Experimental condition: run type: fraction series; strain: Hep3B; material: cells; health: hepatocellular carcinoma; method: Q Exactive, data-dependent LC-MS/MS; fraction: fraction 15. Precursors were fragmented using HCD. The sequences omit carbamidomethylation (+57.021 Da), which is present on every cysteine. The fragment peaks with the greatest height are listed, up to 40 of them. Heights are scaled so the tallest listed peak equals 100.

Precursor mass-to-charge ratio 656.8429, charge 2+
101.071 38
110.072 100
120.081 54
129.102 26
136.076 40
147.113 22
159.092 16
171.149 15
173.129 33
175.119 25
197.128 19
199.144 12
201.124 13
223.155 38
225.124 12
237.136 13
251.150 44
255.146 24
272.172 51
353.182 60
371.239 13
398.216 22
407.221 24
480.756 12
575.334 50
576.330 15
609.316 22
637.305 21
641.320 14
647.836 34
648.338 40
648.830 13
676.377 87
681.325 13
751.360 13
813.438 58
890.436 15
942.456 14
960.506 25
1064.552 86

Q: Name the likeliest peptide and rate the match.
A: [Gln->pyro-Glu]-QIQFHTGFVPR
Confidence in the match: 99%
Alternative assignments: none

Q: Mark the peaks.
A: 110.07: imm(H), 676.38: y6, 353.18: b3, 813.44: y7, 120.08: imm(F), 272.17: y2, 575.33: y5, 648.34: precursor-H2O++ isotope, 101.07: imm(Q), 647.84: precursor-H2O++, 960.51: y8, 175.12: y1, 407.22: y7++, 255.15: y2-NH3, 609.32: a5, 398.22: y7-H2O++, 637.31: b5, 197.13: a2, 942.46: b8, 371.24: y3, 480.76: y8++, 225.12: b2